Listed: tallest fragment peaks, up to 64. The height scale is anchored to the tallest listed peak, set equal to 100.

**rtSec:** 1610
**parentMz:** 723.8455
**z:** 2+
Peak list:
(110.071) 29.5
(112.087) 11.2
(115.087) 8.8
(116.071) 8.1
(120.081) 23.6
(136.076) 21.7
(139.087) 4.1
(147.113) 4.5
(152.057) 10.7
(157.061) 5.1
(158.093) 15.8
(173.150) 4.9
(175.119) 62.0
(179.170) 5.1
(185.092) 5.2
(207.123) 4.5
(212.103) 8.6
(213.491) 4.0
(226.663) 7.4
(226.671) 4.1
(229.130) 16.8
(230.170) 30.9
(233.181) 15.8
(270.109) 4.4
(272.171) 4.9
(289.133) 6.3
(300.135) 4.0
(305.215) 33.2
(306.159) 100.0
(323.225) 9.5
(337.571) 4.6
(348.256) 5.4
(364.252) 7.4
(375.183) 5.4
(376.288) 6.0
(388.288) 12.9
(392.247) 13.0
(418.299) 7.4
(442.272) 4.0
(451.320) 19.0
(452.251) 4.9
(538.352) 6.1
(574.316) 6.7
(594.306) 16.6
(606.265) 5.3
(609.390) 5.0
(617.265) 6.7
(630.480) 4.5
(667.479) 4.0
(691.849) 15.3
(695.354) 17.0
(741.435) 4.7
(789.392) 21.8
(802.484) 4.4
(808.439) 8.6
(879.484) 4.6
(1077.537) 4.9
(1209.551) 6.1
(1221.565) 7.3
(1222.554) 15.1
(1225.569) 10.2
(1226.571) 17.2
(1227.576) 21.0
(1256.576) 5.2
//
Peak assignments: 112.087 = imm. R-NH3, 158.093 = y1-NH3, 175.119 = y1, 289.133 = y2-NH3, 305.215 = whole tag, 306.159 = y2, 364.252 = a1, 392.247 = b1, 594.306 = b3, 691.849 = p-CH4SO^2, 695.354 = b4, 789.392 = y7-CH4SO, 808.439 = b5, 1077.537 = b8-CH4SO
Interpretation: (+304.21)-SSDTLAM(+15.99)DMR (confidence 99%)
Intensity explained: 43% | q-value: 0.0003 | Protein: Protein PRRC2B (PRRC2B, Q5JSZ5) | Protein's organism: Homo sapiens | Neutral mass: 1445.676 Da | Order not shown by the fragments: S2-D3, A6-D8

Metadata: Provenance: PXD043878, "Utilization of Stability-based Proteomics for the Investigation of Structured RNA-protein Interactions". The sample was prepared from Homo sapiens. Recorded for this sample: strain: LNCaP; material: nuclear lysate. For digestion, trypsin was used. The spectra come from Orbitrap Exploris 480, and fragmentation was by HCD.